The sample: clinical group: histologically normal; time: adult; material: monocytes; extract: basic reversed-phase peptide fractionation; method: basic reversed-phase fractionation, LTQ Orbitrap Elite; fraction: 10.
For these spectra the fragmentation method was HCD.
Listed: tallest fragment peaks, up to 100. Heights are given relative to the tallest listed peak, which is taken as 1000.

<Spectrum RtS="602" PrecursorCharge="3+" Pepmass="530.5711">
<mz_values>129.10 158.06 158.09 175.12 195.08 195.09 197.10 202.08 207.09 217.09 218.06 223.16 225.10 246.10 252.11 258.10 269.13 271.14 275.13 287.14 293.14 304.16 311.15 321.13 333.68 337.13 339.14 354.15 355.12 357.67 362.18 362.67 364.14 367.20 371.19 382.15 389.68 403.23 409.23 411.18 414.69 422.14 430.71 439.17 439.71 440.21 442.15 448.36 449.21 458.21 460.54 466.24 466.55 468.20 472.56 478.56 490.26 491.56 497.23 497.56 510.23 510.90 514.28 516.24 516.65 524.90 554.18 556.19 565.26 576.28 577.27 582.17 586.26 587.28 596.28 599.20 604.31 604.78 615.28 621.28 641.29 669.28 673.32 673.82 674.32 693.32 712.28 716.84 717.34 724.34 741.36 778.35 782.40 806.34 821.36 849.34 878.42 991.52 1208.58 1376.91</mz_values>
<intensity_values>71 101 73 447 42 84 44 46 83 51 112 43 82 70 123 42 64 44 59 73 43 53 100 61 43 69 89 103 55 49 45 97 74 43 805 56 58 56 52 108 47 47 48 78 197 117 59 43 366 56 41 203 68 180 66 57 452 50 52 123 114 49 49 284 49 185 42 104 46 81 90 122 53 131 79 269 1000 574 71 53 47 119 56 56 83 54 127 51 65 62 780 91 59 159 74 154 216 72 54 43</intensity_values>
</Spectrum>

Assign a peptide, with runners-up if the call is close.
(+43.01)-GGSHGC(+57.02)IHHNSVER (99%)

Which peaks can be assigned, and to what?
y1+ at 175.12; y2+ at 304.16; y3+ at 403.23; y4+ at 490.26; y5+ at 604.31; y6+ at 741.36; y6++ at 371.19; y7+ at 878.42; y7++ at 439.71; y8+ at 991.52; y9++ at 576.28; y10++ at 604.78; y11++ at 673.32; y11+++ at 449.21; y12++ at 716.84; y13+++ at 497.23; b2+ at 158.06; b4+ at 382.15; b5+ at 439.17; b6+ at 599.20; b7+ at 712.28; b8+ at 849.34; y1-NH3+ at 158.09; y2-NH3+ at 287.14; y5-NH3+ at 587.28; y6-NH3+ at 724.34; y6-H2O++ at 362.18; y6-NH3++ at 362.67; y7-H2O++ at 430.71; y10-NH3++ at 596.28; b4-H2O+ at 364.14; a3+ at 217.09; a4+ at 354.15; a5+ at 411.18; parent-NH3+++ at 524.90; int HG at 195.09; int SH-CO at 197.10; int NS at 202.08; int SH-H2O at 207.09; int GC(+57.02) at 218.06; int SH at 225.10; int HN at 252.11; int HH at 275.13; int HNS-H2O at 321.13; int HNS at 339.14; int HGC(+57.02) at 355.12; int SHGC(+57.02) at 442.15; int HGC(+57.02)I at 468.20; y11++ iso1 at 673.82; y11++ iso2 at 674.32; y12++ iso1 at 717.34